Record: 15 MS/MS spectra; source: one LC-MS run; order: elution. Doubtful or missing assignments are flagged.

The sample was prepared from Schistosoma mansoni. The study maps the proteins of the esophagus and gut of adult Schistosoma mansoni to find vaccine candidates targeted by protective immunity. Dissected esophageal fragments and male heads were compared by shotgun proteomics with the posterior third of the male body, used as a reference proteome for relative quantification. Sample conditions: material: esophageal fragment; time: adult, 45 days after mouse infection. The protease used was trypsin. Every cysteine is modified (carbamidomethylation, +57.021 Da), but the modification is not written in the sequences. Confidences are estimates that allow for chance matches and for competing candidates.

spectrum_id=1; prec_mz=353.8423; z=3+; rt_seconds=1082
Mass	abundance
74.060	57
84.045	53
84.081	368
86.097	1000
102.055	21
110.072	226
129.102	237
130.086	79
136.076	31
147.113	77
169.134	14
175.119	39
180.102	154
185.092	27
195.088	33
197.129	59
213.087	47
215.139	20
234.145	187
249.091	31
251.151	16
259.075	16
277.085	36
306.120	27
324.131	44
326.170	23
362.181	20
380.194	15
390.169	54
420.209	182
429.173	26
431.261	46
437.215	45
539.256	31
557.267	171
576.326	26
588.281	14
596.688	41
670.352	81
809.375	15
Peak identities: 86.097 (immonium L/I); 84.081 (immonium K-17); 129.102 (y1-18); 110.072 (immonium H); 234.145 (y2); 420.209 (y4); 557.267 (y5); 670.352 (y6); 130.086 (y1-17); 147.113 (y1); 197.129 (b2-64); 74.060 (y1^2+); 390.169 (b3); 84.045 (immonium E-18); 437.215 (int. ELHG); 324.131 (int. HGE); 277.085 (int. M(ox)E); 195.088 (int. HG); 539.256 (y5-18); 249.091 (int. M(ox)E-28); 306.120 (int. HGE-18); 326.170 (b3-64); 102.055 (immonium E); 362.181 (int. ELH-18); 251.151 (int. LH); 259.075 (int. M(ox)E-18); 380.194 (int. ELH)
Best hit: LM(ox)ELHGESK - 99%
Mods: oxidation on M2; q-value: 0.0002; Protein's organism: Schistosoma mansoni; Order not shown by the fragments: L1-E3, G6-E7

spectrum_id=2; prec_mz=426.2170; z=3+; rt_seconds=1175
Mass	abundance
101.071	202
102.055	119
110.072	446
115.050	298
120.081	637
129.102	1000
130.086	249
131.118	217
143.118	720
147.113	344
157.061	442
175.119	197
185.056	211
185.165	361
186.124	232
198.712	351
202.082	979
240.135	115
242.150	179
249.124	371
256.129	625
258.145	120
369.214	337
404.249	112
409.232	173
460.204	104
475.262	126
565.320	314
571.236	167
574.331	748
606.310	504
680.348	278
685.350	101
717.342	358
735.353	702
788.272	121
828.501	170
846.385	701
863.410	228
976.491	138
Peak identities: 129.102 (y1-18); 202.082 (b2); 735.353 (y6); 846.385 (y7-17); 606.310 (y5); 717.342 (y6-18); 147.113 (y1); 130.086 (y1-17); 863.410 (y7); 185.056 (b2-17); 101.071 (immonium Q); 976.491 (y8); 258.145 (y2-18); 102.055 (immonium E); 404.249 (y3); 460.204 (int. ESDK)
Best hit: SNVLQESDKEK - 99%
Mods: none; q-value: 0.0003; Protein's organism: Schistosoma mansoni; Order not shown by the fragments: S1-N2, S7-D8, K9-E10

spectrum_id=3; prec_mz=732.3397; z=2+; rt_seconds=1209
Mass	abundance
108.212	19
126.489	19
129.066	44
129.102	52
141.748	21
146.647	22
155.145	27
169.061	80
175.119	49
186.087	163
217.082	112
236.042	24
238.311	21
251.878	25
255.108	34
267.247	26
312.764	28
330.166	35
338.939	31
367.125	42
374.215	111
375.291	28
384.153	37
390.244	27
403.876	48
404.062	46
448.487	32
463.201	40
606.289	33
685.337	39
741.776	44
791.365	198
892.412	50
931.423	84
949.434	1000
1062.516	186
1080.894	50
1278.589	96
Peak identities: 949.434 (y9); 791.365 (y7); 1062.516 (y10); 186.087 (b2); 217.082 (int. SE); 374.215 (y3); 1278.589 (y12); 931.423 (y9-18); 169.061 (b2-17); 892.412 (y8); 175.119 (y1); 384.153 (b4-18); 330.166 (int. SEI); 255.108 (b3-18)
Best hit: GQSEIGTSNTDAQR - 99%
Mods: none; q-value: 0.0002; Order not shown by the fragments: G1-Q2, S3-E4, S8-D11, A12-Q13

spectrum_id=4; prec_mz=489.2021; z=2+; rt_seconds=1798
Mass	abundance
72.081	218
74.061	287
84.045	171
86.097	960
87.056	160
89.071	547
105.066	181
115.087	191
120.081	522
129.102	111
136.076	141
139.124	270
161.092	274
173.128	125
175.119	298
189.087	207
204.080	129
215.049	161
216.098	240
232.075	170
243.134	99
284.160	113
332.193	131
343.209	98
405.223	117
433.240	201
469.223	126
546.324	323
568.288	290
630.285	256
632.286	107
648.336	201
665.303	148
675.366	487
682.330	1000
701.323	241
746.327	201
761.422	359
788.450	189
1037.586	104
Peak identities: 682.330 (y5-64); 120.081 (immonium F); 175.119 (y1); 568.288 (y4-64); 746.327 (y5); 232.075 (b2); 87.056 (immonium N); 136.076 (immonium Y); 204.080 (a2); 469.223 (y3); 405.223 (y3-64); 632.286 (y4)
Best hit: ACNYFM(ox)R - 99%
Mods: oxidation on M6; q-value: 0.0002; Protein's organism: Schistosoma mansoni; Order not shown by the fragments: A1-C2, F5-M6

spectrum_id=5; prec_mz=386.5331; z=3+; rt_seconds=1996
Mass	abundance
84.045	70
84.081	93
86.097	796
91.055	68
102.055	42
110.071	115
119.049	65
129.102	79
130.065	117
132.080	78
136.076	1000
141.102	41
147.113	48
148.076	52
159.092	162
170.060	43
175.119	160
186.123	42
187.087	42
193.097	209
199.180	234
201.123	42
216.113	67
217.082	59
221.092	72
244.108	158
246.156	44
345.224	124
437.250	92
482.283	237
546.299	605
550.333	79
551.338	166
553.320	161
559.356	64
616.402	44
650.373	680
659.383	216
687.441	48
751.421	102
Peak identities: 136.076 (immonium Y); 650.373 (y6); 482.283 (y4); 193.097 (a2); 159.092 (immonium W); 553.320 (y5); 175.119 (y1); 244.108 (int. GW); 345.224 (y3); 110.071 (immonium H); 751.421 (y7); 221.092 (b2); 216.113 (int. GW-28); 246.156 (y2)
Best hit: YGWTPAHVAR - 99%
Mods: none; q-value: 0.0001; Order not shown by the fragments: Y1-G2

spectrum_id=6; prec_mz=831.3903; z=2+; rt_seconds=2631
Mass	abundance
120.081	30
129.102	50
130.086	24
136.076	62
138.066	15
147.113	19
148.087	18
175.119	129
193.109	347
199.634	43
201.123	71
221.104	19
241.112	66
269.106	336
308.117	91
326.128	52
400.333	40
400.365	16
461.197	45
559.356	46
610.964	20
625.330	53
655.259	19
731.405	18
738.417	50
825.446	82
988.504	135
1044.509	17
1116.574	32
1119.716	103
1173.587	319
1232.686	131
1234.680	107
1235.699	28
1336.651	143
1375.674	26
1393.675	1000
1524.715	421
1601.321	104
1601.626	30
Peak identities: 1393.675 (y12); 1524.715 (y13); 269.106 (b2); 1173.587 (y10); 1336.651 (y11); 988.504 (y8); 175.119 (y1); 308.117 (b3-18); 825.446 (y7); 201.123 (int. SI); 241.112 (a2); 136.076 (immonium Y); 625.330 (y5); 326.128 (b3); 738.417 (y6); 1116.574 (y9); 1375.674 (y12-18)
Best hit: HMGYGQYSISYTVR - 99%
Mods: none; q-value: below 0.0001; Order not shown by the fragments: S10-V13

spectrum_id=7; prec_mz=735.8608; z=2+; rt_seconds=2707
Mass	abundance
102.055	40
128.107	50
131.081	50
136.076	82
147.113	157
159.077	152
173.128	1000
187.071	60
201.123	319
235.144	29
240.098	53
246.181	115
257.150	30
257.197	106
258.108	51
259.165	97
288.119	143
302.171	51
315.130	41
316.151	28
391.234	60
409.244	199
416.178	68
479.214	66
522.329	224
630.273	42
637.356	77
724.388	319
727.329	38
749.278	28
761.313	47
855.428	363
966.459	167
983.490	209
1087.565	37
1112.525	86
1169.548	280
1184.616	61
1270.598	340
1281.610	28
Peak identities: 173.128 (a2); 855.428 (y7); 1270.598 (y11); 724.388 (y6); 201.123 (b2); 1169.548 (y10); 522.329 (y4); 983.490 (y8); 409.244 (y3); 966.459 (y8-17); 147.113 (y1); 159.077 (int. TG); 288.119 (int. TGE); 246.181 (y2); 1112.525 (y9); 136.076 (immonium Y); 637.356 (y5); 416.178 (int. TGEQ); 479.214 (int. SDIY); 187.071 (int. GE); 391.234 (y3-18); 240.098 (int. EQ-18); 302.171 (b3); 258.108 (int. EQ); 131.081 (int. TG-28); 315.130 (int. GEQ); 102.055 (immonium E); 316.151 (int. SDI)
Best hit: SITGEQMSDIYVK - 99%
Mods: none; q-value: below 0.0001; Order not shown by the fragments: S1-I2

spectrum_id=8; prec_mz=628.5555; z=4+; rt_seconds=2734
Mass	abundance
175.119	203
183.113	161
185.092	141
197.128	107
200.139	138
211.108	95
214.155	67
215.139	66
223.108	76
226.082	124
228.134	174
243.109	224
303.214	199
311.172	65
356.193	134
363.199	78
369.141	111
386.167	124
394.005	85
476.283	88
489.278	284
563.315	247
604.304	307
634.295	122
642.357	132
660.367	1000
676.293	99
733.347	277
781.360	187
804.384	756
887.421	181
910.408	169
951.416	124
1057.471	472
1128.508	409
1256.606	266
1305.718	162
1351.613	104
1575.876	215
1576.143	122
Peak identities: 804.384 (y7); 604.304 (y5); 489.278 (y4); 733.347 (y6); 303.214 (y2); 887.421 (y8-64); 228.134 (b2); 200.139 (a2); 356.193 (b3); 951.416 (y8); 1351.613 (y12-64); 211.108 (b2-17)
Best hit: INQLEEQLKESTFM(ox)AEDADRK - 90%
Mods: oxidation on M14; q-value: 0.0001; Order not shown by the fragments: I1-N2, L4-F13, A18-D19, R20-K21
Further peaks fit a co-eluting peptide: KKYGNLSLNSSLPSSNYPSISTR [z=4] - 175.119 (y1); 363.199 (y3); 476.283 (y4); 563.315 (y5); 660.367 (y6); 1305.718 (b12)

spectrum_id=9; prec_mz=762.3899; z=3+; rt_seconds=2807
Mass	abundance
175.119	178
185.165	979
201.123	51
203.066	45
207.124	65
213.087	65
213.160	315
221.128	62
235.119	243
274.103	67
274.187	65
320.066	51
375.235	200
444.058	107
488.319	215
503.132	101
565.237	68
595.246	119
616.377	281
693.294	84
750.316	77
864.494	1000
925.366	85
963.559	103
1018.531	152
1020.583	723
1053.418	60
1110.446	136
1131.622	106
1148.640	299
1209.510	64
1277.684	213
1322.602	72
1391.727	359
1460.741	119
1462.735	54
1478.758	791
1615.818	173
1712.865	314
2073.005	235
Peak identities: 864.494 (y7); 185.165 (a2); 1478.758 (y13); 1020.583 (y9); 1391.727 (y12); 213.160 (b2); 1712.865 (y15); 1148.640 (y10); 616.377 (y5); 235.119 (int. PH); 2073.005 (y19); 488.319 (y4); 1277.684 (y11); 375.235 (y3); 175.119 (y1); 1615.818 (y14); 1460.741 (y13-18); 1131.622 (y10-17); 963.559 (y8); 693.294 (int. PHSNEQ); 1322.602 (b13); 565.237 (int. PHSNE); 274.103 (int. SDA); 274.187 (y2); 207.124 (int. PH-28); 201.123 (int. LS); 203.066 (int. SD)
Best hit: VLSDASPHSNEQGVTFQITVR - 99%
Mods: none; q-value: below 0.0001; Protein's organism: Schistosoma mansoni; Order not shown by the fragments: V1-L2, S3-S6, T15-F16

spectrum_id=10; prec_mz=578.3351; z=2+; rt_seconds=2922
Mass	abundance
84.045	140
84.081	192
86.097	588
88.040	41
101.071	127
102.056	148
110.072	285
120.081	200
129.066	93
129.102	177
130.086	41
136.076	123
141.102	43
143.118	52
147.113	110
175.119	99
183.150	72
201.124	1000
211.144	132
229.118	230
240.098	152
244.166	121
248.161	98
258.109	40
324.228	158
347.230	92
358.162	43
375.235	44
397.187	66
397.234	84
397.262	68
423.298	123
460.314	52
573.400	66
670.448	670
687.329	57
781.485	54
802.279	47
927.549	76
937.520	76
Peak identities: 201.124 (a2); 670.448 (y6); 86.097 (immonium L/I); 229.118 (b2); 84.081 (immonium K-17); 129.102 (y1-18); 324.228 (int. PLL); 240.098 (int. EQ-18); 102.056 (immonium E); 84.045 (immonium E-18); 211.144 (int. PL); 101.071 (immonium Q); 423.298 (int. PLLV); 147.113 (y1); 248.161 (y2); 347.230 (y3); 927.549 (y8); 183.150 (int. PL-28); 573.400 (y5); 781.485 (y7-17); 460.314 (y4); 358.162 (b3); 130.086 (y1-17); 88.040 (a1); 258.109 (int. EQ)
Best hit: DIEQPLLVTK - 99%
Mods: none; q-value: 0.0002; Order not shown by the fragments: D1-I2

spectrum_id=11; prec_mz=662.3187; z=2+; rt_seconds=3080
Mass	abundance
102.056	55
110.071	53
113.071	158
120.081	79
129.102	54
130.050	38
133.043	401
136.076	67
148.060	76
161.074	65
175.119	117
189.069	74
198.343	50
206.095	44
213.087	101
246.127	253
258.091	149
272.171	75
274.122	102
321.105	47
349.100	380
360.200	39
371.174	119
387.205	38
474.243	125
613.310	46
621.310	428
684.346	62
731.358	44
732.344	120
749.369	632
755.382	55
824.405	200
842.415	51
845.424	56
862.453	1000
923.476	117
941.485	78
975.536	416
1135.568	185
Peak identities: 862.453 (y7); 749.369 (y6); 621.310 (y5); 975.536 (y8); 133.043 (immonium C(cam)); 349.100 (b3); 246.127 (int. CI-28); 1135.568 (y9); 474.243 (y4); 732.344 (y6-17); 175.119 (y1); 274.122 (int. CI); 120.081 (immonium F); 189.069 (b2); 161.074 (a2); 845.424 (y7-17); 321.105 (a3); 360.200 (y3); 387.205 (int. CIL)
Best hit: GMCILQFNNAR - 99%
Mods: only the fixed ones; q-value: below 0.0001; Order not shown by the fragments: G1-M2, N9-A10
Further peaks fit a co-eluting peptide: IHAQYAASVLAGQSNPDIE [z=3] - 148.060 (y1); 613.310 (b5); 684.346 (b6); 755.382 (b7); 842.415 (b8); 941.485 (b9)

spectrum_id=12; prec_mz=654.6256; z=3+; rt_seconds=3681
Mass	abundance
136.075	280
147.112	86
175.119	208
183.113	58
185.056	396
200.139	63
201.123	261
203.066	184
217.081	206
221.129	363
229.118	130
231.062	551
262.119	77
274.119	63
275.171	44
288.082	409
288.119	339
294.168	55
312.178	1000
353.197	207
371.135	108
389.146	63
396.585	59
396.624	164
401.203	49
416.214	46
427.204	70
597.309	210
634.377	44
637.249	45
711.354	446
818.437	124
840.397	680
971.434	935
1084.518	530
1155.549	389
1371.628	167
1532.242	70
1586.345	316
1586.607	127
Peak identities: 312.178 (y2); 971.434 (y8); 840.397 (y7); 231.062 (b2); 1084.518 (y9); 711.354 (y6); 288.082 (b3); 1155.549 (y10); 288.119 (int. SEA); 201.123 (int. LD-28); 597.309 (y5); 175.119 (y1); 217.081 (int. SE); 203.066 (a2); 1371.628 (y12); 229.118 (int. LD); 262.119 (int. GFG); 427.204 (y3); 294.168 (y2-18); 401.203 (int. SEAL)
Best hit: DDGFGVSEALMENGLDHR - 99%
Mods: none; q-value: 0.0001; Protein's organism: Schistosoma mansoni; Order not shown by the fragments: F4-V6, S7-E8, G14-L15

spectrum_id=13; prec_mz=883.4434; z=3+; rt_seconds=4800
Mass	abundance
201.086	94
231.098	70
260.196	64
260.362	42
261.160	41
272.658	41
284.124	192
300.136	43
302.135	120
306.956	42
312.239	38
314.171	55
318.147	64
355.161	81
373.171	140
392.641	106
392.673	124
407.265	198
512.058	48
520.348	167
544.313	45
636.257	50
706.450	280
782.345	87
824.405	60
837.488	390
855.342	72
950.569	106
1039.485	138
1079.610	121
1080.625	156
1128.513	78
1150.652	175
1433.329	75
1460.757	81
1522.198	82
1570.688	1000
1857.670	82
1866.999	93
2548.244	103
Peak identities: 837.488 (y7); 706.450 (y6); 407.265 (y3); 284.124 (b3-18); 1150.652 (y10); 520.348 (y4); 373.171 (b4); 1079.610 (y9); 302.135 (b3); 950.569 (y8); 201.086 (int. EA); 782.345 (b9); 355.161 (b4-18); 231.098 (int. TE); 260.196 (y2); 318.147 (int. MSV); 314.171 (int. LAE); 300.136 (int. MSV-18); 261.160 (int. LF)
Best hit: ATEAAGSGHPTSCASLAEIMSVLFLK - 90%
Mods: only the fixed ones; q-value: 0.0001; Order not shown by the fragments: A1-E3, A5-H9, P10-L16, S21-V22, L25-K26

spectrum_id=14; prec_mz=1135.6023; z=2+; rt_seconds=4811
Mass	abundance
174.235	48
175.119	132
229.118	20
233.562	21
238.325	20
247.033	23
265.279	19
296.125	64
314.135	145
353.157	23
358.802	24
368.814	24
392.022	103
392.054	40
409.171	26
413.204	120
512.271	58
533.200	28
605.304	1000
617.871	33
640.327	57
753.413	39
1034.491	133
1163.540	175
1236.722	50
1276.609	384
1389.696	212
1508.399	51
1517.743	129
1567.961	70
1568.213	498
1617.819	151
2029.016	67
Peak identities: 605.304 (y5); 1276.609 (y11); 1389.696 (y12); 1163.540 (y10); 314.135 (int. PSE); 1034.491 (y9); 175.119 (y1); 1517.743 (y13); 413.204 (int. PSEV); 2029.016 (y18); 296.125 (int. PSE-18); 512.271 (int. PSEVV); 640.327 (int. PSEVVQ); 1236.722 (b11); 229.118 (int. EV)
Best hit: KLPSEVVQLLESNIDPFADR - 90%
Mods: none; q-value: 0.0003; Order not shown by the fragments: K1-L2, P3-V7, S12-D15, P16-D19

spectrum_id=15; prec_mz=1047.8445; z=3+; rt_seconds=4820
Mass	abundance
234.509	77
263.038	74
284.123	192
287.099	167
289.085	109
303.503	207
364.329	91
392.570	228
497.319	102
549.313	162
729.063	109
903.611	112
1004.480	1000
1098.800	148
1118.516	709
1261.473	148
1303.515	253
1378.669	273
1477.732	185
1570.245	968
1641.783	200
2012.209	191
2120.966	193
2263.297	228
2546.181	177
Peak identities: 1004.480 (y8); 1118.516 (y9); 1378.669 (y11); 1477.732 (y12); 287.099 (int. DGN); 549.313 (y4); 289.085 (b2)
Best hit: (ac)-MDGNPSTLSILSDKYVFLNPNEDQFVR - 60%